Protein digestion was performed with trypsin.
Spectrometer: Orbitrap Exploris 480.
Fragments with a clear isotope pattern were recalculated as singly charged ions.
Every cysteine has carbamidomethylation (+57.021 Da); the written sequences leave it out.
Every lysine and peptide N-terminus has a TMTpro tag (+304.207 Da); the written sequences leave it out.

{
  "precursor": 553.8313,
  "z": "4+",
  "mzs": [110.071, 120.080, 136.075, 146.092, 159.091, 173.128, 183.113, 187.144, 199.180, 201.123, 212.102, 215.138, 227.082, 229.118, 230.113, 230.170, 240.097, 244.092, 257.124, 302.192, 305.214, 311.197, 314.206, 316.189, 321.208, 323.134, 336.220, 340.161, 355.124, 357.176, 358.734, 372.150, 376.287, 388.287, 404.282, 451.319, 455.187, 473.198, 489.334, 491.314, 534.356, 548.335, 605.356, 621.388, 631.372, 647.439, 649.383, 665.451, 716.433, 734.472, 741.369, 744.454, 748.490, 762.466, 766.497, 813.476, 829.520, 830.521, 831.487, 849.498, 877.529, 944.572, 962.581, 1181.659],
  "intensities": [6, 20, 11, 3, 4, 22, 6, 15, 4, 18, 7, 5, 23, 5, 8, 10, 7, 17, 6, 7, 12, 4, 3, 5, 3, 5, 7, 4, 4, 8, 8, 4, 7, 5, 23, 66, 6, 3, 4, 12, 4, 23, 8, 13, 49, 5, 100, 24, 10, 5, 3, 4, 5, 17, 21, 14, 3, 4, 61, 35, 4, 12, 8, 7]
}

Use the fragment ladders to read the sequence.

Converting the precursor at m/z 553.8313 (4+) to neutral mass gives 2211.296 Da.

We read the y series from the C-terminus, starting from water plus a proton (19.018):
y1 451.319: +432.301 = K(+304.21)
y3 665.451: +214.132 = a gap (could be L/I + T, in either order)
y4 766.497: +101.046 = T
From the last y ion up to MH+: 1445.81 = an unassigned stretch

b ions: N-terminus first, starting mass one proton (1.007):
b1 404.282: +403.275 = V with the terminal +304.21
b2 491.314: +87.032 = S
b3 548.335: +57.021 = G
b4 649.383: +101.048 = T
b5 762.466: +113.083 = L/I
b6 849.498: +87.032 = S
b7 962.581: +113.083 = L/I

Between the cleavages of b 962.581 and y 766.497, by the precursor mass: 484.23 = an unassigned stretch

Combined: VSGTLSL[gap 484.23]T[gap 214.132]K. These steps give only the mass of each gap. L stands for leucine or isoleucine, which have the same mass.

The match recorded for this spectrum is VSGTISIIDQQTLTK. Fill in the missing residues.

484.23 Da is IDQQ, whose residues add up to 484.228.
214.132 Da is LT, whose residues add up to 214.132.
Peptide mass: 2211.297 Da (calculated).

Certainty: 99%
Fragment annotation:
173.128,IS-CO internal
183.113,IS-H2O internal
187.144,TI-CO internal
201.123,IS internal
212.102,QT-H2O internal
215.138,TI internal
229.118,ID internal
230.113,QT internal
244.092,DQ internal
257.124,QQ internal
305.214,cleaved tag
314.206,ISI internal
357.176,IDQ internal
372.150,DQQ internal
376.287,a1+
404.282,b1+
451.319,y1+
473.198,DQQT internal
491.314,b2+
534.356,y2-H2O+
548.335,b3+
621.388,a4+
631.372,b4-H2O+
647.439,y3-H2O+
649.383,b4+
665.451,y3+
734.472,a5+
744.454,b5-H2O+
748.490,y4-H2O+
762.466,b5+
766.497,y4+
831.487,b6-H2O+
849.498,b6+
877.529,y5-NH3+
944.572,b7-H2O+
962.581,b7+